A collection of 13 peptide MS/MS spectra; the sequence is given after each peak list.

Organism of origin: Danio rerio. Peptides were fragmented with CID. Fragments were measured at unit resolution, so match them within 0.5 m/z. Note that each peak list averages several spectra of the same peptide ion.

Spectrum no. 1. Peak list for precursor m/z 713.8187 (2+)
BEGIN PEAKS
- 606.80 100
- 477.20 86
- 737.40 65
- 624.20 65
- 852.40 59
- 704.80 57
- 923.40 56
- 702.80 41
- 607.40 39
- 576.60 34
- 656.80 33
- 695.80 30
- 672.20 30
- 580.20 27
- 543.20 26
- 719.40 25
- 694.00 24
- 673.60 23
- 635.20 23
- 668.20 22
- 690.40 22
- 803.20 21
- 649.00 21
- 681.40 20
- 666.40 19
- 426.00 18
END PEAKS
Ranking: {"TLEC(+57.02)ADIM(+15.99)TGGSR": 0.99}
Calculated mass: 1425.6228 Da; Backbone bonds with an ion: 6 of 12
Identified fragments:
* 477.20 = y5+
* 606.80 = y11++
* 624.20 = y6+
* 672.20 = b6-H2O+
* 690.40 = b6+
* 704.80 = precursor-H2O++
* 719.40 = y7-H2O+
* 737.40 = y7+
* 803.20 = b7+
* 852.40 = y8+
* 923.40 = y9+

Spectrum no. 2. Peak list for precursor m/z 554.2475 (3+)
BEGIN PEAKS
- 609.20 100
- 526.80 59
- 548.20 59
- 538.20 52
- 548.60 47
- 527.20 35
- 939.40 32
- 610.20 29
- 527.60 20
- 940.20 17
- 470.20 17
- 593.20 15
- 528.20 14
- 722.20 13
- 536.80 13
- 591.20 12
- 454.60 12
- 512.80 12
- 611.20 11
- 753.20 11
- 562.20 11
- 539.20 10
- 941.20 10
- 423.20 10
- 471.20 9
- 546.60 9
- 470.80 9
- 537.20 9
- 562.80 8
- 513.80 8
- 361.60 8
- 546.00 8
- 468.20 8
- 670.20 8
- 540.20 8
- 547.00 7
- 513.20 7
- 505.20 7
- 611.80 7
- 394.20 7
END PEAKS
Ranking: {"VC(+57.02)MFSQWIADTM(+15.99)R": 0.90}
Calculated mass: 1659.7208 Da; Backbone bonds with an ion: 5 of 12
Identified fragments:
* 361.60 = y6++
* 423.20 = y3+
* 454.60 = y7++
* 470.20 = b7++
* 526.80 = b8++
* 538.20 = y4+ or b4+
* 548.20 = precursor-H2O+++
* 562.20 = y9++ or b9++
* 591.20 = y5-H2O+
* 609.20 = y5+
* 610.20 = y5+ isotope
* 670.20 = b11++
* 722.20 = y6+
* 753.20 = b6+
* 939.40 = b7+

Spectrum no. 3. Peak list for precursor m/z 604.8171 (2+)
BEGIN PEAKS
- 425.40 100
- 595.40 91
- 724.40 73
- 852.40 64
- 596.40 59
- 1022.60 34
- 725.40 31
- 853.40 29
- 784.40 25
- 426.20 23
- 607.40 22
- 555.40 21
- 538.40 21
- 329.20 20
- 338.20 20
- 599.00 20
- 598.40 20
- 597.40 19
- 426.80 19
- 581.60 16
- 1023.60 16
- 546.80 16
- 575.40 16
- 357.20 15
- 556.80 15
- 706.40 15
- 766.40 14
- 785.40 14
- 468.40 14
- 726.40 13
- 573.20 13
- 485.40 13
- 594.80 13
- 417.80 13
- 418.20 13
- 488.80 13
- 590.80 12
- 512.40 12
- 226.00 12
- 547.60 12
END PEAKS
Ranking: {"VSGLQEGISYR": 0.99}
Calculated mass: 1207.6197 Da; Backbone bonds with an ion: 8 of 10
Identified fragments:
* 329.20 = a4+
* 338.20 = y2+
* 357.20 = b4+
* 425.40 = y3+
* 426.20 = y3+ isotope
* 426.80 = y7++
* 485.40 = b5+
* 538.40 = y4+
* 555.40 = y10++
* 595.40 = y5+
* 706.40 = y6-H2O+
* 724.40 = y6+
* 725.40 = y6+ isotope
* 766.40 = b8-H2O+
* 784.40 = b8+
* 785.40 = b8+ isotope
* 852.40 = y7+
* 853.40 = y7+ isotope
* 1022.60 = y9+
* 1023.60 = y9+ isotope

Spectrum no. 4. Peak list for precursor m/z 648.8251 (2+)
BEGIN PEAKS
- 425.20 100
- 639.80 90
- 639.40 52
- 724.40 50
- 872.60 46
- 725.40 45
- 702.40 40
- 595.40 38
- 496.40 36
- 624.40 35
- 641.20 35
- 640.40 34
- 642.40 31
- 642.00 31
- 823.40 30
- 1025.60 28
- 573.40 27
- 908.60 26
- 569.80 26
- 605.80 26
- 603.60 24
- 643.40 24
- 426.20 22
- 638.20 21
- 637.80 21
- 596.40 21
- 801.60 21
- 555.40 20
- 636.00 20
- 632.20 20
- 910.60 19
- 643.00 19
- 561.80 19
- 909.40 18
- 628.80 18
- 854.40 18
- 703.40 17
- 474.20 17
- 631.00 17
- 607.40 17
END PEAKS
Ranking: {"SALDSVEVAYSR": 0.99}
Calculated mass: 1295.6357 Da; Backbone bonds with an ion: 8 of 11
Identified fragments:
* 425.20 = y3+
* 426.20 = y3+ isotope
* 474.20 = b5+
* 496.40 = y4+
* 555.40 = b6-H2O+
* 569.80 = y10++
* 573.40 = b6+
* 595.40 = y5+
* 639.80 = precursor-H2O++
* 702.40 = b7+
* 703.40 = b7+ isotope
* 724.40 = y6+
* 801.60 = b8+
* 823.40 = y7+
* 854.40 = b9-H2O+
* 872.60 = b9+
* 910.60 = y8+
* 1025.60 = y9+

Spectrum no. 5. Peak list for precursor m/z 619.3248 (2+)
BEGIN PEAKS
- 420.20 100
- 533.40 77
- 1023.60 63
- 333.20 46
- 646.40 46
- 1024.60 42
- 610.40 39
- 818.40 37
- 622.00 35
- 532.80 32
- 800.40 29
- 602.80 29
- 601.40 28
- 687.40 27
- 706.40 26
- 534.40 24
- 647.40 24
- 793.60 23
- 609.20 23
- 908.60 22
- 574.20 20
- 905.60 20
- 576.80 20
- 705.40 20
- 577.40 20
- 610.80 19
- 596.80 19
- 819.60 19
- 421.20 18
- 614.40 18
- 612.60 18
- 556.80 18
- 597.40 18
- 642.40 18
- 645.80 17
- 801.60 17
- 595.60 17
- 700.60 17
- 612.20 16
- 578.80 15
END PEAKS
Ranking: {"TLDDFLLSSAR": 0.99}
Calculated mass: 1236.6350 Da; Backbone bonds with an ion: 7 of 10
Identified fragments:
* 333.20 = y3+
* 420.20 = y4+
* 421.20 = y4+ isotope
* 533.40 = y5+
* 534.40 = y5+ isotope
* 574.20 = b5-H2O+
* 610.40 = precursor-H2O++
* 646.40 = y6+
* 647.40 = y6+ isotope
* 687.40 = b6-H2O+
* 705.40 = b6+
* 793.60 = y7+
* 800.40 = b7-H2O+
* 801.60 = b7-H2O+ isotope
* 818.40 = b7+
* 819.60 = b7+ isotope
* 905.60 = b8+
* 908.60 = y8+
* 1023.60 = y9+
* 1024.60 = y9+ isotope

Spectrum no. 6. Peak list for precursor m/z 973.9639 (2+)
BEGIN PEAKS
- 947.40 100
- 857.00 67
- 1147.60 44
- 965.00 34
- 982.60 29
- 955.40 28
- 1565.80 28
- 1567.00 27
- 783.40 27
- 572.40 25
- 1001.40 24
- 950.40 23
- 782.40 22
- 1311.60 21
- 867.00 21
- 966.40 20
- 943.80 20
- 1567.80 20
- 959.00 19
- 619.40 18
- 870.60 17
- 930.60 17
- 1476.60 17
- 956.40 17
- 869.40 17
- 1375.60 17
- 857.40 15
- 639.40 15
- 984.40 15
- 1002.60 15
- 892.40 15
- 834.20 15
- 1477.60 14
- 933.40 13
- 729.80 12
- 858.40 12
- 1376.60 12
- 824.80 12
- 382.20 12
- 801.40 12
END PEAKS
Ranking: {"SFM(+15.99)PTGYSLPYDTPLNK": 0.90}
Calculated mass: 1945.9132 Da; Backbone bonds with an ion: 7 of 16
Identified fragments:
* 382.20 = b3+
* 572.40 = y5+
* 619.40 = b6-H2O+
* 782.40 = b7-H2O+
* 783.40 = y14++
* 857.00 = y15++
* 869.40 = b8-H2O+
* 930.60 = y16++
* 947.40 = y8+
* 965.00 = precursor-H2O++
* 1147.60 = y10+
* 1375.60 = b12+
* 1376.60 = b12+ isotope
* 1476.60 = b13+
* 1477.60 = b13+ isotope
* 1565.80 = y14+
* 1567.00 = y14+ isotope

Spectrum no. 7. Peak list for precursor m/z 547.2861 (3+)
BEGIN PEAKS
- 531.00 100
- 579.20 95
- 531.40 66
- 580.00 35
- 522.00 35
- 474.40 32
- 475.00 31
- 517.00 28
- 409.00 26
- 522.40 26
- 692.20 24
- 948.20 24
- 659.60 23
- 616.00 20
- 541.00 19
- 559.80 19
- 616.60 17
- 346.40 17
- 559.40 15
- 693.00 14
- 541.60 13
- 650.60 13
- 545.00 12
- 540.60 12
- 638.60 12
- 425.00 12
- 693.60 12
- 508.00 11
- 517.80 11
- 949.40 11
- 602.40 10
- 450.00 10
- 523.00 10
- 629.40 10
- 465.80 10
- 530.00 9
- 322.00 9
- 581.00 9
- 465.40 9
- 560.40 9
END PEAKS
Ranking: {"YGREDLDVIGLSFR": 0.90}
Calculated mass: 1638.8366 Da; Backbone bonds with an ion: 6 of 13
Identified fragments:
* 322.00 = y2+
* 409.00 = y3+
* 425.00 = b7++
* 474.40 = b8++
* 522.00 = y4+
* 531.00 = b9++
* 559.80 = b10++
* 579.20 = y5+
* 616.00 = b11++
* 659.60 = b12++
* 692.20 = y6+
* 948.20 = b8+

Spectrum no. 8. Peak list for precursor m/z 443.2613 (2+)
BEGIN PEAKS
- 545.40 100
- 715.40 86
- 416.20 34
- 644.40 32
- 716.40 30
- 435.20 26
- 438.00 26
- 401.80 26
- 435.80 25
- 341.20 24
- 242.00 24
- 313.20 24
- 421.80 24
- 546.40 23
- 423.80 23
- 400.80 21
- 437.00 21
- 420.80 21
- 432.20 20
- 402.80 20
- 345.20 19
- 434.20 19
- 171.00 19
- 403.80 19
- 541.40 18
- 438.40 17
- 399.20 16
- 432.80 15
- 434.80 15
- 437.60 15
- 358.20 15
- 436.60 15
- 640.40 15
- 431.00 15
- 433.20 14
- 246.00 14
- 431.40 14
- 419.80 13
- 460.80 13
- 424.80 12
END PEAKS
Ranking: {"VAAVEAVAR": 0.99}
Calculated mass: 884.5080 Da; Backbone bonds with an ion: 6 of 8
Identified fragments:
* 171.00 = b2+
* 242.00 = b3+
* 246.00 = y2+
* 341.20 = b4+
* 345.20 = y3+
* 358.20 = y7++
* 399.20 = y4-NH3+
* 416.20 = y4+
* 434.20 = precursor-H2O++
* 541.40 = b6+
* 545.40 = y5+
* 546.40 = y5+ isotope
* 640.40 = b7+
* 644.40 = y6+
* 715.40 = y7+
* 716.40 = y7+ isotope

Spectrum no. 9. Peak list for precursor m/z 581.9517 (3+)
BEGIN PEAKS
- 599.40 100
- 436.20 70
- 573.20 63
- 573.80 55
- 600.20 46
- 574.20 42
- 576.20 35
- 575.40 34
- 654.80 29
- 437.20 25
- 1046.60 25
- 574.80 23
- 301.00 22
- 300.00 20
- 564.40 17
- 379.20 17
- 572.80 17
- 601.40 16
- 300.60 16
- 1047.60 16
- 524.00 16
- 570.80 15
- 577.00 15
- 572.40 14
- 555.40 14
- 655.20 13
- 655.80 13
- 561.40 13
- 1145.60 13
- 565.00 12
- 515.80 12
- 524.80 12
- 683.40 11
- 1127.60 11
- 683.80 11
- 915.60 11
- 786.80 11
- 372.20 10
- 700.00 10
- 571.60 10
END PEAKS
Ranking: {"TSIGQITVDMVYGGM(+15.99)R": 0.90}
Calculated mass: 1742.8331 Da; Backbone bonds with an ion: 6 of 15
Identified fragments:
* 379.20 = y3+
* 436.20 = y4+
* 437.20 = y4+ isotope
* 524.00 = b10++
* 572.80 = y10++
* 576.20 = precursor-H2O+++
* 599.40 = y5+
* 654.80 = b12++
* 683.80 = b13++
* 915.60 = b9+
* 1046.60 = b10+
* 1047.60 = b10+ isotope
* 1127.60 = b11-H2O+ or y10-NH3+
* 1145.60 = b11+

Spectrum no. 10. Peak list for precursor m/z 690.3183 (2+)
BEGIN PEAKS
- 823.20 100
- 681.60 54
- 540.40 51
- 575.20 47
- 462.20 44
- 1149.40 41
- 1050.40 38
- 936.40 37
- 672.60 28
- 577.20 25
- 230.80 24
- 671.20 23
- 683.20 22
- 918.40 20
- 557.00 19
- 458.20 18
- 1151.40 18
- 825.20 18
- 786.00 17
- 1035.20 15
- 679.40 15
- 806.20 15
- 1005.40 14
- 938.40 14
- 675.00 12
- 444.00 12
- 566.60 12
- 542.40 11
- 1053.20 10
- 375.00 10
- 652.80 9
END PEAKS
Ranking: {"VMVNLMDDSGNGK": 0.99}
Calculated mass: 1378.6221 Da; Backbone bonds with an ion: 7 of 12
Identified fragments:
* 375.00 = y4+
* 462.20 = y5+
* 575.20 = y11++
* 577.20 = y6+
* 671.20 = b6-NH3+
* 681.60 = precursor-H2O++
* 806.20 = y8-NH3+
* 823.20 = y8+
* 918.40 = b8+
* 936.40 = y9+
* 1005.40 = b9+
* 1050.40 = y10+
* 1149.40 = y11+

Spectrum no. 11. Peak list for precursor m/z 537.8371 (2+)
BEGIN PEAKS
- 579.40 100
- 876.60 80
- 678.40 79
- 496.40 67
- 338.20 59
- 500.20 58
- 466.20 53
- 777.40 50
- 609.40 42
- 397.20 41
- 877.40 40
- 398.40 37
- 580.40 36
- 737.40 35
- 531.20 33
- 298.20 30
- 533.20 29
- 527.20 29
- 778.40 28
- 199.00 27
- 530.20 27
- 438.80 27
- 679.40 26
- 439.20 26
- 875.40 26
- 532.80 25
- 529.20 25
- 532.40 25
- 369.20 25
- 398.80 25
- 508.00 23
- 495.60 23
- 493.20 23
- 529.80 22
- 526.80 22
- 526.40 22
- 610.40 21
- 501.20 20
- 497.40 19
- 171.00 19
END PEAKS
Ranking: {"VVVVVIQYR": 0.99}
Calculated mass: 1073.6597 Da; Backbone bonds with an ion: 6 of 8
Identified fragments:
* 171.00 = a2+
* 199.00 = b2+
* 298.20 = b3+
* 338.20 = y2+
* 397.20 = b4+
* 438.80 = y7++
* 466.20 = y3+
* 496.40 = b5+
* 497.40 = b5+ isotope
* 579.40 = y4+
* 580.40 = y4+ isotope
* 609.40 = b6+
* 610.40 = b6+ isotope
* 678.40 = y5+
* 679.40 = y5+ isotope
* 737.40 = b7+
* 777.40 = y6+
* 778.40 = y6+ isotope
* 876.60 = y7+
* 877.40 = y7+ isotope

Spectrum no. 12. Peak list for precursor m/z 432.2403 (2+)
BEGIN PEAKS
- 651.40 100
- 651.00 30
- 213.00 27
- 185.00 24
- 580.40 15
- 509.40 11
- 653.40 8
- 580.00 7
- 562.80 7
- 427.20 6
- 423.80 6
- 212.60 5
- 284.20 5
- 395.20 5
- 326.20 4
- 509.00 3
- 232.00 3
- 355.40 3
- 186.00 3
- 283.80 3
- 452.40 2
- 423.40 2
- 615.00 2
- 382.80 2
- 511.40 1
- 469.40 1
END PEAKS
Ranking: {"VIAANYGR": 0.99}
Calculated mass: 862.4661 Da; Backbone bonds with an ion: 5 of 7
Identified fragments:
* 185.00 = a2+
* 213.00 = b2+
* 232.00 = y2+
* 284.20 = b3+
* 326.20 = y6++
* 355.40 = b4+
* 395.20 = y3+
* 509.40 = y4+
* 580.40 = y5+
* 651.40 = y6+

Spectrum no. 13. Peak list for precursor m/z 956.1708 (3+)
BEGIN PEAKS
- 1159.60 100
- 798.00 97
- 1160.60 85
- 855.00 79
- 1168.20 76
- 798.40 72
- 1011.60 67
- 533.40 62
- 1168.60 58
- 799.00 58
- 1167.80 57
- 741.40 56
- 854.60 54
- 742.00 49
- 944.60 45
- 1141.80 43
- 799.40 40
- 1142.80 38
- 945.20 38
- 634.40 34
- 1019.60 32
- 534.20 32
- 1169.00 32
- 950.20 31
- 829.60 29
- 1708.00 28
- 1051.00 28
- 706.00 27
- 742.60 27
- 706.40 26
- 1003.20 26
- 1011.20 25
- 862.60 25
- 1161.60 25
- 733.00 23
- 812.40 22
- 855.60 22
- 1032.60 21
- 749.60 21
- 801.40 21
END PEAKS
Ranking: {"SLAGENSGLPSGAVAVAILPVTLDTPM(+15.99)NR": 0.90}
Calculated mass: 2865.4906 Da; Backbone bonds with an ion: 10 of 28
Identified fragments:
* 533.40 = y4+
* 634.40 = y5+
* 706.00 = b16++
* 741.40 = b17++
* 749.60 = y6+
* 798.00 = b18++
* 801.40 = a9+
* 812.40 = b9-NH3+
* 829.60 = b9+
* 854.60 = b19++
* 862.60 = y7+
* 950.20 = precursor-H2O+++
* 1003.20 = b22++
* 1019.60 = y20++
* 1051.00 = b23-H2O++
* 1141.80 = b13+
* 1142.80 = b13+ isotope
* 1159.60 = y10+
* 1160.60 = y10+ isotope
* 1167.80 = b25++
* 1708.00 = b19+